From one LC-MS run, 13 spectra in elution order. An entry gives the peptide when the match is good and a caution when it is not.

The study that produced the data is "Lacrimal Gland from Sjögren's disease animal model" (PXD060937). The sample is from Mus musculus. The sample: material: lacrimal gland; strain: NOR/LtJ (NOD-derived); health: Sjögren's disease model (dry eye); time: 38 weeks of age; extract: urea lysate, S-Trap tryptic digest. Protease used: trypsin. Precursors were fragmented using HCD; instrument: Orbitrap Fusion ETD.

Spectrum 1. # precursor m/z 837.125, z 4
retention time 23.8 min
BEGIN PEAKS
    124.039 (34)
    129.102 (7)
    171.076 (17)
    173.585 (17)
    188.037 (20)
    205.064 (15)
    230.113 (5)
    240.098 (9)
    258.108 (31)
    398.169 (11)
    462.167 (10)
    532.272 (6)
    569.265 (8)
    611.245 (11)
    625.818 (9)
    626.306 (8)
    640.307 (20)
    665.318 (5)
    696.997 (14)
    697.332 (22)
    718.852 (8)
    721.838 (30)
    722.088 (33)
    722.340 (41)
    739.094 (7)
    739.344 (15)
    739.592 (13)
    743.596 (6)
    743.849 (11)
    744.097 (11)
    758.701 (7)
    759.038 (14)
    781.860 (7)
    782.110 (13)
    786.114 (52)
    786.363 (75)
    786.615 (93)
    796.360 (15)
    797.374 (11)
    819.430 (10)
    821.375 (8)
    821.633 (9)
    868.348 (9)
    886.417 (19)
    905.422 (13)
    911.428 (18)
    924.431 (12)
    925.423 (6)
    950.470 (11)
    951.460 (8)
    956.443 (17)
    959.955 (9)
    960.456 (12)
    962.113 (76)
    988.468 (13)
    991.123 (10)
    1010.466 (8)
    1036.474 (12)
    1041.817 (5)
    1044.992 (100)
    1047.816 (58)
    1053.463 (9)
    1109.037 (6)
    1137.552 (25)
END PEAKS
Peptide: GM(ox)P(ox)GSP(ox)GGPGNDGKP(ox)GPP(ox)GSQGESGRP(ox)GPP(ox)GPSGPR
Confidence in the match: 15%
Next best: GM(ox)P(ox)GSPGGP(ox)GNDGKP(ox)GPP(ox)GSQGESGRP(ox)GPP(ox)GPSGPR 15%
Ions assigned, taking the likeliest candidate: 950.470 [y_10], 625.818 [y_13^2], 718.852 [y_15^2], 911.428 [y_19^2], 959.955 [y_20^2], 640.307 [y_20^3], 988.468 [y_21^2], 1044.992 [y_22^2], 696.997 [y_22^3], 1109.037 [y_23^2], 1137.552 [y_24^2], 758.701 [y_24^3], 886.417 [y_28^3], 905.422 [y_29^3], 924.431 [y_30^3], 962.113 [y_31^3], 991.123 [y_32^3], 1047.816 [y_34^3], 786.114 [y_34^4], 205.064 [b_2], 462.167 [b_5], 1036.474 [y_22-17^2], 398.169 [b_5-64], 240.098 [internal P(ox)GS-18], 258.108 [internal P(ox)GS], 569.265 [internal PGNDGK], 697.332 [y_22^3 13C], 759.038 [y_24^3 13C], 786.363 [y_34^4 13C], 786.615 [y_34^4 13C2], 960.456 [y_20^2 13C]

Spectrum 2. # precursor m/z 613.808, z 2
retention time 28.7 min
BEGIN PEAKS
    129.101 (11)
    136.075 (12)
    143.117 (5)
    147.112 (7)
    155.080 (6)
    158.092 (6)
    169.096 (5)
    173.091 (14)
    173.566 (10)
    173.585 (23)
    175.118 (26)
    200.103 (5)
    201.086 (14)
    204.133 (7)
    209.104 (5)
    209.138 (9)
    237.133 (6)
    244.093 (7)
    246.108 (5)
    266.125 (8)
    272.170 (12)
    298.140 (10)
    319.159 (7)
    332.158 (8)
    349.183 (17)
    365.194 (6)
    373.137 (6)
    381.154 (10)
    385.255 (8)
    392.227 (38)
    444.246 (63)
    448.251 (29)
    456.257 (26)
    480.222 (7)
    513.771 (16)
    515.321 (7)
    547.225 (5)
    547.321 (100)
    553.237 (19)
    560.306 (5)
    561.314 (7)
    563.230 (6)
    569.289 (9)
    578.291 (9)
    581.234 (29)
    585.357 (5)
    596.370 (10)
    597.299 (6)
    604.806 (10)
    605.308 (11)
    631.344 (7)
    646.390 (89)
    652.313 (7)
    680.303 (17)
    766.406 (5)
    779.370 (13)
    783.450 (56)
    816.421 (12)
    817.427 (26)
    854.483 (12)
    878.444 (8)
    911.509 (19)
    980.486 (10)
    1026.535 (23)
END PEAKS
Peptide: AEDGAHVVVSSR
Confidence in the match: 99%
Calculated mass: 1225.6051 Da | Protein's organism: Mus musculus | Peptide ends: one end was not made by the enzyme
Ions assigned: 175.118 [y_1], 349.183 [y_3], 448.251 [y_4], 547.321 [y_5], 646.390 [y_6], 783.450 [y_7], 392.227 [y_7^2], 854.483 [y_8], 911.509 [y_9], 456.257 [y_9^2], 1026.535 [y_10], 513.771 [y_10^2], 578.291 [y_11^2], 201.086 [b_2], 373.137 [b_4], 581.234 [b_6], 680.303 [b_7], 779.370 [b_8], 878.444 [b_9], 158.092 [y_1-17], 332.158 [y_3-17], 569.289 [y_11-18^2], 563.230 [b_6-18], 173.091 [a_2], 553.237 [a_6], 604.806 [parent-18^2], 209.104 [internal AH], 209.138 [internal HV-28], 237.133 [internal HV], 244.093 [internal DGA], 266.125 [internal GAH], 365.194 [internal GAHV], 381.154 [internal DGAH], 605.308 [parent-18^2 13C]

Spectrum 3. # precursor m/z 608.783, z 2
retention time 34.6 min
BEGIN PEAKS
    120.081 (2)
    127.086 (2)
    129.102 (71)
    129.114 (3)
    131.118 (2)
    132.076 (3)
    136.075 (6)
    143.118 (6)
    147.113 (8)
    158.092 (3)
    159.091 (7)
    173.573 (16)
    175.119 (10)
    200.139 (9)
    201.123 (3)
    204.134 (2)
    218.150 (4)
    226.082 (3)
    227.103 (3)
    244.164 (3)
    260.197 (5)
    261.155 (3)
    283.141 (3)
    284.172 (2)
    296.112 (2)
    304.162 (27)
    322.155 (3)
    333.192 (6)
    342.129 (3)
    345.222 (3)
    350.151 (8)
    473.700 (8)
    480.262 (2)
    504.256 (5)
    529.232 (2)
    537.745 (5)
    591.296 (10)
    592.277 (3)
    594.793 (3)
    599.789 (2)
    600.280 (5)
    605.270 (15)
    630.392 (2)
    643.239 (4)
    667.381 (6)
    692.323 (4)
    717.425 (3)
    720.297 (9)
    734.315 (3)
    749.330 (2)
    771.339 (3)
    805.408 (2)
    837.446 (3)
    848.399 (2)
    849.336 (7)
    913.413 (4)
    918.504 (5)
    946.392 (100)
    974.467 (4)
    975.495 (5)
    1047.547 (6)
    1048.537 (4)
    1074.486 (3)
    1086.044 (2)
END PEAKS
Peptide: AAKPEDWDER
Confidence in the match: 99%
Calculated mass: 1215.5520 Da | Protein's organism: Mus musculus | Peptide ends: one end was not made by the enzyme
Ions assigned: 175.119 [y_1], 304.162 [y_2], 605.270 [y_4], 720.297 [y_5], 849.336 [y_6], 946.392 [y_7], 473.700 [y_7^2], 1074.486 [y_8], 537.745 [y_8^2], 913.413 [b_8], 158.092 [y_1-17], 529.232 [y_8-17^2], 200.139 [internal AK], 227.103 [internal PE], 342.129 [internal PED], 643.239 [internal PEDWD], 129.114 [R immonium], 159.091 [W immonium]

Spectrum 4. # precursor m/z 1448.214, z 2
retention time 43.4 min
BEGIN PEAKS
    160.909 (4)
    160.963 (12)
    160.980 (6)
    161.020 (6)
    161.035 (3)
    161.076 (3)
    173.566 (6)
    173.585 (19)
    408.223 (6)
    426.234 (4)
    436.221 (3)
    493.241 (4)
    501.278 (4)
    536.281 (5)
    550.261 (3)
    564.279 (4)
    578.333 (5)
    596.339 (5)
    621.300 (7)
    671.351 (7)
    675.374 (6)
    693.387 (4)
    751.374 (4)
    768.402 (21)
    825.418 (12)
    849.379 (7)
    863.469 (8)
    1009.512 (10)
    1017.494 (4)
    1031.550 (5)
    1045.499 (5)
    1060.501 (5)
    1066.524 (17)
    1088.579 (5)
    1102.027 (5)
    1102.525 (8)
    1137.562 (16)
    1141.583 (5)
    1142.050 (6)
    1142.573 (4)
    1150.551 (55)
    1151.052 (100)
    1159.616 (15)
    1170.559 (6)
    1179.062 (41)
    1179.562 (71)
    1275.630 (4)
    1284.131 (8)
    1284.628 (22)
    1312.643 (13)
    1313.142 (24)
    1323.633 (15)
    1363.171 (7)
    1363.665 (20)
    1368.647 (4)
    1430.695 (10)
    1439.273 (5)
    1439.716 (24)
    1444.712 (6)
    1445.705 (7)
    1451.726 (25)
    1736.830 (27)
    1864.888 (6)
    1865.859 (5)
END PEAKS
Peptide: GLTGPIGPP(ox)GPAGAP(ox)GDKGEAGPSGPP(ox)GPTGAR
Confidence in the match: 75%
Ions assigned: 501.278 [y_5], 671.351 [y_7], 768.402 [y_8], 825.418 [y_9], 1009.512 [y_11], 1066.524 [y_12], 1137.562 [y_13], 1323.633 [y_15], 1451.726 [y_16], 1736.830 [y_19], 1864.888 [y_21], 1045.499 [y_24^2], 1102.027 [y_25^2], 1150.551 [y_26^2], 1179.062 [y_27^2], 1284.131 [y_29^2], 1312.643 [y_30^2], 1363.171 [y_31^2], 426.234 [b_5], 596.339 [b_7], 693.387 [b_8], 863.469 [b_10], 1031.550 [b_12], 1088.579 [b_13], 1159.616 [b_14], 1444.712 [b_17], 751.374 [y_8-17], 1142.050 [y_26-17^2], 1170.559 [y_27-17^2], 1275.630 [y_29-17^2], 408.223 [b_5-18], 578.333 [b_7-18], 675.374 [b_8-18], 1439.716 [parent-17^2], 436.221 [internal PP(ox)GPA], 493.241 [internal PP(ox)GPAG], 1102.525 [y_25^2 13C], 1151.052 [y_26^2 13C], 1179.562 [y_27^2 13C], 1284.628 [y_29^2 13C], 1313.142 [y_30^2 13C], 1363.665 [y_31^2 13C], 1445.705 [b_17 13C]

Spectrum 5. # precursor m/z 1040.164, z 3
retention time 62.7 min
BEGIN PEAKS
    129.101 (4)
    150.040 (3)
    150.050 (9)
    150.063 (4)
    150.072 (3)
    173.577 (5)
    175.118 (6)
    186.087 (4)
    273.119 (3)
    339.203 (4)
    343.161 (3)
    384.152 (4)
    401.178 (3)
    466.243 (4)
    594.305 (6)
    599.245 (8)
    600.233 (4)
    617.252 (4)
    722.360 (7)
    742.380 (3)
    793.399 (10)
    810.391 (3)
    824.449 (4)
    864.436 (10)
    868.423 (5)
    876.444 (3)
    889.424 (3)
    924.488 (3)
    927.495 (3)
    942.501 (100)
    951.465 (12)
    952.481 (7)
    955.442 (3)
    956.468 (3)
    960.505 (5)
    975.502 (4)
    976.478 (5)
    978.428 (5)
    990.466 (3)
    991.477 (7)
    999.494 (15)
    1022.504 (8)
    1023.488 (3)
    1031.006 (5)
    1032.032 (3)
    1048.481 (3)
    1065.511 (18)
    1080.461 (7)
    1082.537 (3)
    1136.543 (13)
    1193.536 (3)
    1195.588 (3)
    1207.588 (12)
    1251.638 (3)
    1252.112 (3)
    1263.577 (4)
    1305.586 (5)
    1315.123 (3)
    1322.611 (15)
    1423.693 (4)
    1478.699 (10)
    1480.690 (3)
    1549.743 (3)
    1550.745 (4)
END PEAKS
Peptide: QSGQTDPLQKEEVQAGVDAANSAAQQYQR isolated at M+1
Confidence in the match: 85%
Calculated mass: 3116.4759 Da
Ions assigned: 175.118 [y_1], 466.243 [y_3], 594.305 [y_4], 722.360 [y_5], 793.399 [y_6], 864.436 [y_7], 951.465 [y_8], 1065.511 [y_9], 1136.543 [y_10], 1207.588 [y_11], 1322.611 [y_12], 1478.699 [y_14], 1549.743 [y_15], 273.119 [b_3], 401.178 [b_4], 617.252 [b_6], 955.442 [b_9], 991.477 [b_19^2], 1048.481 [y_9-17], 1305.586 [y_12-17], 384.152 [b_4-17], 599.245 [b_6-18], 600.233 [b_6-17], 1423.693 [b_13-17], 1550.745 [b_14-18], 186.087 [internal GQ], 339.203 [internal PLQ], 343.161 [internal AGVD]

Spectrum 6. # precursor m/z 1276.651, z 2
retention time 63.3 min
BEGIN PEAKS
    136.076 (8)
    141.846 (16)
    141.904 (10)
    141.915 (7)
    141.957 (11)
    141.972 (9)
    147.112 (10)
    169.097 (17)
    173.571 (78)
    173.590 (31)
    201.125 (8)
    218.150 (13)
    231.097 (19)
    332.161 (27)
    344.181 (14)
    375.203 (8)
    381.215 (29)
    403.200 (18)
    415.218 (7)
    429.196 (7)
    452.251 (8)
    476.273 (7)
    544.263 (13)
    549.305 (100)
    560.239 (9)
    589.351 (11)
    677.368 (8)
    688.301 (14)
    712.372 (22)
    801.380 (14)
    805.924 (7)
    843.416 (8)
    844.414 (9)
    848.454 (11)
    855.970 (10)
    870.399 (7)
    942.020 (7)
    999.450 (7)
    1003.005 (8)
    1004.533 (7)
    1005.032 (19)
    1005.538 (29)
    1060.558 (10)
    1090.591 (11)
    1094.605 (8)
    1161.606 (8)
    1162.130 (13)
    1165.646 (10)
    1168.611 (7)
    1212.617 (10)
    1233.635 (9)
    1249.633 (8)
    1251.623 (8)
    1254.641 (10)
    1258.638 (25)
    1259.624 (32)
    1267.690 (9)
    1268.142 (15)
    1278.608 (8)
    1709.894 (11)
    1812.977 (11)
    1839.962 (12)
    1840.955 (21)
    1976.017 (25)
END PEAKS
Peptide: no peptide assigned

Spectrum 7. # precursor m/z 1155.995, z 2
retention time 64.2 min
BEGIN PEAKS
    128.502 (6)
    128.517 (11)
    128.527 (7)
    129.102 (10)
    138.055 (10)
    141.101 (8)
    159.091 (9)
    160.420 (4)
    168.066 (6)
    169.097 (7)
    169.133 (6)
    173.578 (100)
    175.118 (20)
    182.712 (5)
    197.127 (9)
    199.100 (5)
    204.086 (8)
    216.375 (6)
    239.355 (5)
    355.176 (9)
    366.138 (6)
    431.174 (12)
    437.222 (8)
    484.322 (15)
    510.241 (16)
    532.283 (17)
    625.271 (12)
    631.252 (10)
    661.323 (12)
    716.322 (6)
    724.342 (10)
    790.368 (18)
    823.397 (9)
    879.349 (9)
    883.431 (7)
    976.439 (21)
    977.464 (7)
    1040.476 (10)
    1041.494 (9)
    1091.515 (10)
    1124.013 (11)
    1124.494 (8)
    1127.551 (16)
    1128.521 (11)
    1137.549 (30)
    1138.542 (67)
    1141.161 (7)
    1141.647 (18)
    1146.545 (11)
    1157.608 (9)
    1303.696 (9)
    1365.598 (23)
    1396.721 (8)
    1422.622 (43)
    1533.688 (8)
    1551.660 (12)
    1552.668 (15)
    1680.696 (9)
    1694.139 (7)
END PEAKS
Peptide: APWM(ox)EQEGPEYWEEQTQR isolated at M+1
Confidence in the match: 98%
Calculated mass: 2308.9695 Da
Ions assigned: 175.118 [y_1], 532.283 [y_4], 661.323 [y_5], 790.368 [y_6], 976.439 [y_7], 1365.598 [y_10], 1422.622 [y_11], 1551.660 [y_12], 169.097 [b_2], 355.176 [b_3], 631.252 [b_5], 141.101 [a_2], 431.174 [internal PWM(ox)], 159.091 [W immonium], 1552.668 [y_12 13C]

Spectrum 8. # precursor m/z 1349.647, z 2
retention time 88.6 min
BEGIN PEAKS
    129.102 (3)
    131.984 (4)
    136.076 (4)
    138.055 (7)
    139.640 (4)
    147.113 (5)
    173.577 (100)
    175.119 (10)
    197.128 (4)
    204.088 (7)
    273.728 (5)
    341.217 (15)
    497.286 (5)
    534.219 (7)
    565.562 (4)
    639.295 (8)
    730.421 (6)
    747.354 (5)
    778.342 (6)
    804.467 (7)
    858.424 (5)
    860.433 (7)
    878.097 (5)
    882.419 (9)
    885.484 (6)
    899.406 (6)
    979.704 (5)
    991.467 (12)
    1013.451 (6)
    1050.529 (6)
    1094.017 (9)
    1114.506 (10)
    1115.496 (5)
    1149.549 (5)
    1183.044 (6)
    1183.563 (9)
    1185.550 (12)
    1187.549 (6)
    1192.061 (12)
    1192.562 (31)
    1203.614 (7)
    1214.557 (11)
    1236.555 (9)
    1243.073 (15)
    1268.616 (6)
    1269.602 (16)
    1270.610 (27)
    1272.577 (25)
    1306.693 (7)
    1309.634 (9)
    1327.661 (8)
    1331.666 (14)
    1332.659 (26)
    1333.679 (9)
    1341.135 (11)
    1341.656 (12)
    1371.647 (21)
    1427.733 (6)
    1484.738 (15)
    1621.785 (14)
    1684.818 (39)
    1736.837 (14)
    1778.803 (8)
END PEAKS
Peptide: LTTPTYGDLN(deam)HLVSATMSGVTTC(mmts)LR
Confidence in the match: 95%
Calculated mass: 2697.2812 Da
Ions assigned: 175.119 [y_1], 639.295 [y_5], 882.419 [y_8], 1013.451 [y_9], 1114.506 [y_10], 1185.550 [y_11], 1272.577 [y_12], 1371.647 [y_13], 1484.738 [y_14], 1621.785 [y_15], 1736.837 [y_16], 1192.061 [y_22^2], 1214.557 [b_11], 1327.661 [b_12], 1183.044 [y_22-18^2], 1183.563 [y_22-17^2], 197.128 [b_2-18], 1309.634 [b_12-18], 1341.135 [parent-17^2], 534.219 [internal PTYGD], 136.076 [Y immonium], 1192.562 [y_22^2 13C]

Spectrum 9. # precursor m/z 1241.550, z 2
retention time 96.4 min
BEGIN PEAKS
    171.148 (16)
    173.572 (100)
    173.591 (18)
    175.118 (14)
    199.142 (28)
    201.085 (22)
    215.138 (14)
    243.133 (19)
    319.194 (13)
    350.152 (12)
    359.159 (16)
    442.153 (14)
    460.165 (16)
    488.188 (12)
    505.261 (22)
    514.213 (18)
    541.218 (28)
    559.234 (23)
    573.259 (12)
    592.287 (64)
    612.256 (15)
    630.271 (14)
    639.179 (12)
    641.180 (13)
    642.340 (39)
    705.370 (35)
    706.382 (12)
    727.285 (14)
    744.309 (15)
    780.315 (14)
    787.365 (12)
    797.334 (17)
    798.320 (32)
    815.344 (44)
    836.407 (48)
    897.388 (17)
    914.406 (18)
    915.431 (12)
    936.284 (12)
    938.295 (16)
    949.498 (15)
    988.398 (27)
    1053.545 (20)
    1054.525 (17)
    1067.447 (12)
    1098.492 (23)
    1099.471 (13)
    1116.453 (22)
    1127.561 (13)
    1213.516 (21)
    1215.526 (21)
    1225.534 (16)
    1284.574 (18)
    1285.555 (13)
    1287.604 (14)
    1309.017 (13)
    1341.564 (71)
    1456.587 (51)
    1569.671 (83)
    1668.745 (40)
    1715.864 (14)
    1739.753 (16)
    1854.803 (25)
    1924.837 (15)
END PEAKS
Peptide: no confident match

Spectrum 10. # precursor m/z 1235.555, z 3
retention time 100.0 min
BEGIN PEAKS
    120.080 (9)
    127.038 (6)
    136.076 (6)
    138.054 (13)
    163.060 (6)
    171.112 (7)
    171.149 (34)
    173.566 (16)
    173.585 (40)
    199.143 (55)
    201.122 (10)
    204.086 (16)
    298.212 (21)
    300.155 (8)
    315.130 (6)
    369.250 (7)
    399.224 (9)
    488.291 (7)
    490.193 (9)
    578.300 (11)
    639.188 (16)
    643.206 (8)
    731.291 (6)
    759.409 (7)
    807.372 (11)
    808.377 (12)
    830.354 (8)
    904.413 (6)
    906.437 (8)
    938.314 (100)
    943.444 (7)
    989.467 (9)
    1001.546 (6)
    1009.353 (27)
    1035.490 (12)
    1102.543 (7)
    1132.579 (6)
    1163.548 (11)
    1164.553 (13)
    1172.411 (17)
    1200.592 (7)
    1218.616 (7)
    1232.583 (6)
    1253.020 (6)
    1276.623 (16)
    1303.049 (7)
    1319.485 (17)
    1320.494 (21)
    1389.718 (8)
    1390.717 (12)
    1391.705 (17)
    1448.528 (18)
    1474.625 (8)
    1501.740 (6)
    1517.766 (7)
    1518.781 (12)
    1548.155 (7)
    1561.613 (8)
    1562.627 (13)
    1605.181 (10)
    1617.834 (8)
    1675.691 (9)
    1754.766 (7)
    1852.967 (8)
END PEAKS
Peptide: VVVAENFDDIVNEEDKDVLIEFYAP(ox)WC(mmts)GHC(mmts)K
Confidence in the match: 35%
Ions assigned: 490.193 [y_4], 639.188 [y_5], 938.314 [y_7], 1009.353 [y_8], 1172.411 [y_9], 1319.485 [y_10], 1448.528 [y_11], 1561.613 [y_12], 199.143 [b_2], 298.212 [b_3], 369.250 [b_4], 759.409 [b_7], 989.467 [b_9], 1102.543 [b_10], 171.149 [a_2], 171.112 [internal VA], 300.155 [internal VAE], 315.130 [internal AEN], 399.224 [internal VVAE], 120.080 [F immonium], 136.076 [Y immonium], 1320.494 [y_10 13C], 1562.627 [y_12 13C]

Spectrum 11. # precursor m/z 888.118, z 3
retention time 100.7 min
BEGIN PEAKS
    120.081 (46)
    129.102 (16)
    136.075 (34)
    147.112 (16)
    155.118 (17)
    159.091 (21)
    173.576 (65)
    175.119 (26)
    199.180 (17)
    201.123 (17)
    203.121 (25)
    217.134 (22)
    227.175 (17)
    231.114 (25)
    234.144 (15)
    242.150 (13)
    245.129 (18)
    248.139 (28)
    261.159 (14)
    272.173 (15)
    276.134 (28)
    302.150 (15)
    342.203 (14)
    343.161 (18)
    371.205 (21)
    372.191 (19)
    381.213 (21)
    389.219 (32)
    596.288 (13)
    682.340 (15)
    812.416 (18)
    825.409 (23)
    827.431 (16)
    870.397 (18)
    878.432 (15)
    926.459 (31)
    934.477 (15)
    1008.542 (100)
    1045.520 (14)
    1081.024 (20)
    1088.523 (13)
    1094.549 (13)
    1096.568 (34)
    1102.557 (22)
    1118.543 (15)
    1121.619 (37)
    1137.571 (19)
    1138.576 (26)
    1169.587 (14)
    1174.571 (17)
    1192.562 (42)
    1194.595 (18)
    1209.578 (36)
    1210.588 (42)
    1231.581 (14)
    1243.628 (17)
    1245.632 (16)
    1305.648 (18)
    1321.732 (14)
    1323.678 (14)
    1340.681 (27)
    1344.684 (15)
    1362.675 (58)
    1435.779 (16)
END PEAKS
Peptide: QFLLAAEAIDDIPFGITSNSGVFSK, carrying a sodium ion in place of a proton (+21.982 Da) at an undetermined site
Confidence in the match: 90%
Protein's organism: Mus musculus
Ions assigned: 147.112 [y_1], 234.144 [y_2], 381.213 [y_3], 825.409 [y_8], 926.459 [y_9], 1096.568 [y_11], 1243.628 [y_12], 1340.681 [y_13], 934.477 [y_18^2], 1081.024 [y_21^2], 1137.571 [y_22^2], 276.134 [b_2], 389.219 [b_3], 1094.549 [b_10], 1209.578 [b_11], 129.102 [y_1-18], 371.205 [b_3-18], 372.191 [b_3-17], 1192.562 [b_11-17], 1305.648 [b_12-17], 248.139 [a_2], 302.150 [internal PFG], 120.081 [F immonium], 1210.588 [b_11 13C]

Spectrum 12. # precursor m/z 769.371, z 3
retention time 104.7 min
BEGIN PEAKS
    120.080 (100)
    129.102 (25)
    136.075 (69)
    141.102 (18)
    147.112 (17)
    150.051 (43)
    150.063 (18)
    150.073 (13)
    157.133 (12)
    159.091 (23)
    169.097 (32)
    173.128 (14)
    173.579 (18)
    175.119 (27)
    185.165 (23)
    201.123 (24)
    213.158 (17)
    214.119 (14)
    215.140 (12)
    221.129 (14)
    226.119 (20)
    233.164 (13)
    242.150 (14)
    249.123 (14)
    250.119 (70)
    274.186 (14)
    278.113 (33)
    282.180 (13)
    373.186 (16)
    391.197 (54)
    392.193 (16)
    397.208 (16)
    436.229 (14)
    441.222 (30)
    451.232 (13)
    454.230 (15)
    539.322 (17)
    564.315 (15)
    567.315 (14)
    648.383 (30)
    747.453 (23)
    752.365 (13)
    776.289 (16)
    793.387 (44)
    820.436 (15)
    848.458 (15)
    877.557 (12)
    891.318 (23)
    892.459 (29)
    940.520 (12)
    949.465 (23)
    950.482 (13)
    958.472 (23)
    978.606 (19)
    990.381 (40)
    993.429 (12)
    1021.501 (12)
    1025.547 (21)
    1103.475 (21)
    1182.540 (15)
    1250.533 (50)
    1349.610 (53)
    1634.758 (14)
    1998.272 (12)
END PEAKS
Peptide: NYLPAIN(deam)GIVFLVDC(mmts)ADHER
Confidence in the match: 90%
Calculated mass: 2305.0871 Da | Protein's organism: Mus musculus
Ions assigned: 175.119 [y_1], 441.222 [y_3], 776.289 [y_6], 891.318 [y_7], 990.381 [y_8], 1103.475 [y_9], 1250.533 [y_10], 1349.610 [y_11], 1634.758 [y_14], 958.472 [y_17^2], 278.113 [b_2], 391.197 [b_3], 949.465 [y_17-18^2], 373.186 [b_3-18], 250.119 [a_2], 141.102 [internal PA-28], 169.097 [internal PA], 282.180 [internal LPA], 397.208 [internal PAIN(deam)], 454.230 [internal PAIN(deam)G], 567.315 [internal PAIN(deam)GI], 120.080 [F immonium], 136.075 [Y immonium]

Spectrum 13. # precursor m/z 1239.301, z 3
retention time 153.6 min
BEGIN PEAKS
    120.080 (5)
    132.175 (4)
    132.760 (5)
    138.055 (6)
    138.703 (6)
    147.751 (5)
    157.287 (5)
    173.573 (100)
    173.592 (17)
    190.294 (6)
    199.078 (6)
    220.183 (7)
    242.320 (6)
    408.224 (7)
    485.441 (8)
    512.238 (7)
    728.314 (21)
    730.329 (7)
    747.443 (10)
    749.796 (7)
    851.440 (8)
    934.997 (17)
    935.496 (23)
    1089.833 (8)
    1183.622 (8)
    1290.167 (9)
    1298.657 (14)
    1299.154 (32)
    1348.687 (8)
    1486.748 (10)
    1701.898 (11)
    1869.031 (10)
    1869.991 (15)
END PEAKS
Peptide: no reliable match